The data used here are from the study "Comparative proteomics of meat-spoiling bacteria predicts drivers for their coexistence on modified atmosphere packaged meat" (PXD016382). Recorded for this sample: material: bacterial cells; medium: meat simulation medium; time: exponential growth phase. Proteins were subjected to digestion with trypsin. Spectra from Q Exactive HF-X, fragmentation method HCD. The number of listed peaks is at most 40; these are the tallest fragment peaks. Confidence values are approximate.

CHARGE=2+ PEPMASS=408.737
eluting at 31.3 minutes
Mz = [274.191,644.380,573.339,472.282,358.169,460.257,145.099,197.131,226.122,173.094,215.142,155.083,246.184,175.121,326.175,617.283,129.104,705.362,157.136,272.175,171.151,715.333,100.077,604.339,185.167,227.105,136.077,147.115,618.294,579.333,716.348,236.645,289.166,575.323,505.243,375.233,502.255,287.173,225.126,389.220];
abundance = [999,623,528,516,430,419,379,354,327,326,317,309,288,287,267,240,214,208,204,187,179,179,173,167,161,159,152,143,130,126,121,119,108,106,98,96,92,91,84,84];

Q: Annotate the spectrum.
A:
- 175.121: y1+
- 274.191: y2+
- 389.220: y3+
- 460.257: y4+
- 573.339: y5+
- 287.173: y5++
- 644.380: y6+
- 173.094: b2+
- 155.083: b2-H2O+
- 226.122: b3-H2O+
- 145.099: a2+

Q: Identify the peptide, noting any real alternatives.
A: ATAIADVR - 99%

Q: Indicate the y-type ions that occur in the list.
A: y1, y2, y3, y4, y5 and y6.

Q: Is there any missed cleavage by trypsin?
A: None were missed.

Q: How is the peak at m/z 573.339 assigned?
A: m/z 573.339 is labelled y5+, which refers to the last 5 residues (IADVR), charge 1+.